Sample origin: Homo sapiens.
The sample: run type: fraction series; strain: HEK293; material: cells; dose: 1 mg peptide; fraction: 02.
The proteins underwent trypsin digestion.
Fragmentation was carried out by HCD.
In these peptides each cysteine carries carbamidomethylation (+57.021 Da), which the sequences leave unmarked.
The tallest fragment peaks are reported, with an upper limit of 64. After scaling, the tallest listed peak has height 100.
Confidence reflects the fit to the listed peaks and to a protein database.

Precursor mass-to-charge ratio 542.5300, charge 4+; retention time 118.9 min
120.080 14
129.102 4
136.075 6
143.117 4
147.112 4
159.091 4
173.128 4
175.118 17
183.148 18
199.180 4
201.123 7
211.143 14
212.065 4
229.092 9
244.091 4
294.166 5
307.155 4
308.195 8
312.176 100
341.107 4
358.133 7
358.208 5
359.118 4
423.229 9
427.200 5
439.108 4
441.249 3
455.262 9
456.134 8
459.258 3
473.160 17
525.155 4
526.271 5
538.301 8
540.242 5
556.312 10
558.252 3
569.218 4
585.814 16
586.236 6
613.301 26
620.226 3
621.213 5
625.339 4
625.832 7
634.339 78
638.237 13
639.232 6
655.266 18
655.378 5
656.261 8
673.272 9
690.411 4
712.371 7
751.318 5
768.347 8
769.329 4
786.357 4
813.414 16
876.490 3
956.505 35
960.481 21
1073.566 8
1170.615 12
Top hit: NNEDISIIPPLFTVSVDHR picked at isotope +1 (probable, 90%)
Calculated mass: 2165.1117 Da; Explained intensity: 81%; Backbone bonds with an ion: 17 of 18; From protein: Translocon-associated protein subunit delta (SSR4, P51571); Protein positions: 121-139; Species: Homo sapiens; Measured neutral mass: 2166.091 Da (M+1 peak); Stretches of unproven order: none
Fragment ions:
120.080 14 imm. F
129.102 4 unassigned
136.075 6 unassigned
143.117 4 unassigned
147.112 4 unassigned
159.091 4 unassigned
173.128 4 int IS-CO
175.118 17 y1
183.148 18 int IP-CO
199.180 4 unassigned
201.123 7 int IS
211.143 14 int IP
212.065 4 b2-NH3
229.092 9 b2
244.091 4 int NE
294.166 5 y2-H2O
307.155 4 y5++
308.195 8 int IPP
312.176 100 y2
341.107 4 b3-NH3
358.133 7 b3
358.208 5 int PLF
359.118 4 int NED
423.229 9 y11+++
427.200 5 y3
439.108 4 unassigned
441.249 3 unassigned
455.262 9 int PPLF
456.134 8 b4-NH3
459.258 3 int PLFT
473.160 17 b4
525.155 4 unassigned
526.271 5 y4
538.301 8 unassigned
540.242 5 unassigned
556.312 10 int PPLFT
558.252 3 a5
569.218 4 b5-NH3
585.814 16 y10++
586.236 6 b5
613.301 26 y5
620.226 3 unassigned
621.213 5 unassigned
625.339 4 y11-H2O++
625.832 7 y11-NH3++
634.339 78 y11++
638.237 13 unassigned
639.232 6 unassigned
655.266 18 b6-H2O
655.378 5 int PPLFTV
656.261 8 unassigned
673.272 9 b6
690.411 4 unassigned
712.371 7 y6
751.318 5 unassigned
768.347 8 b7-H2O
769.329 4 b7-NH3
786.357 4 b7
813.414 16 y7
876.490 3 unassigned
956.505 35 unassigned
960.481 21 y8
1073.566 8 y9
1170.615 12 y10